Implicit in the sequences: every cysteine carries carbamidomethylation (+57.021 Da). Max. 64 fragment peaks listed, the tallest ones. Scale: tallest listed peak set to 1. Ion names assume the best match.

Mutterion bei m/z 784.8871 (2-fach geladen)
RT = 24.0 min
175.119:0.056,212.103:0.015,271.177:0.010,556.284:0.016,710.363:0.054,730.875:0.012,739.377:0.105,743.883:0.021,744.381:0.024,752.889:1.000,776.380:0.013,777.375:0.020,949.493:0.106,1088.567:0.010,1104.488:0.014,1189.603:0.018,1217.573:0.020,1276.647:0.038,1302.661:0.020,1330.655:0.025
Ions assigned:
- y1 +R, 175.12
- y8, 949.49
- y2-NH3, 271.18
- y9-NH3, 1088.57
- y10-NH3, 1189.60
- y11-NH3, 1276.65
- b2-CH4SO, 212.10
- b5-CH4SO, 556.28
- b10-CH4SO, 1104.49
- b11-CH4SO, 1217.57
- b12-CH4SO, 1330.66
- precursor-CH4SO²⁺, 752.89
- precursor-NH3²⁺, 776.38
Best hit: M[+15.9949]QSTRPAGCYLIR [60%]
Neutral mass: 1567.760 Da

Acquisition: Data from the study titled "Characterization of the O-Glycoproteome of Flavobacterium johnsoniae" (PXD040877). Sample: Flavobacterium johnsoniae UW101. Experimental condition: strain: UW101; extract: SDS-PAGE gel bands, trypsin digest. The digesting enzyme was trypsin. Spectrometer: Orbitrap Fusion Lumos.